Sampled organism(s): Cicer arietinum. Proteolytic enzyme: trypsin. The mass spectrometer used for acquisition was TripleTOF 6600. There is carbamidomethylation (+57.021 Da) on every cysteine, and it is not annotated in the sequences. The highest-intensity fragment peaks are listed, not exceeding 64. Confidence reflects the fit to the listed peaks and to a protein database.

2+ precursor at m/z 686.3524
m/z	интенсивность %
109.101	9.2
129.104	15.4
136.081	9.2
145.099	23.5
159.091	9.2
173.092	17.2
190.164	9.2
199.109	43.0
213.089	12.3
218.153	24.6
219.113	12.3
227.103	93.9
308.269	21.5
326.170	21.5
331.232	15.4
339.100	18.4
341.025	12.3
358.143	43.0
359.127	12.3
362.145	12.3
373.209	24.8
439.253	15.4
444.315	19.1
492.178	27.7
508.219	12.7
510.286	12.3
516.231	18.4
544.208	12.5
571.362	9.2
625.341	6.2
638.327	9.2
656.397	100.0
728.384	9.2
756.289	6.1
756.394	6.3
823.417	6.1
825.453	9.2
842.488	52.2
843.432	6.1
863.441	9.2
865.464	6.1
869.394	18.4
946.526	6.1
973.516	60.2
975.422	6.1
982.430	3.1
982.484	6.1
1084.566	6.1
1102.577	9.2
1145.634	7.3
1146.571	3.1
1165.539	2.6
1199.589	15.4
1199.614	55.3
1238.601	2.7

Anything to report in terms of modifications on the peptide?
No, none to report.

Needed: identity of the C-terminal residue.
Lysine (K).

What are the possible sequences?
ATPEMWPDLIAK
Reliability: 0.99
Not ruled out: none

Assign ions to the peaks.
y(6) = 656.397, y(8) = 973.516, y(10) = 1199.614, y(7) = 842.488, int(PEM) = 358.143, y(2) = 218.153, a(2) = 145.099, int(PDL) = 326.170, y(4) = 444.315, b(2) = 173.092, y(3) = 331.232, int(PDLI) = 439.253, Imm-W = 159.091, y(7)-17 = 825.453, y(9) = 1102.577, y(9)-18 = 1084.566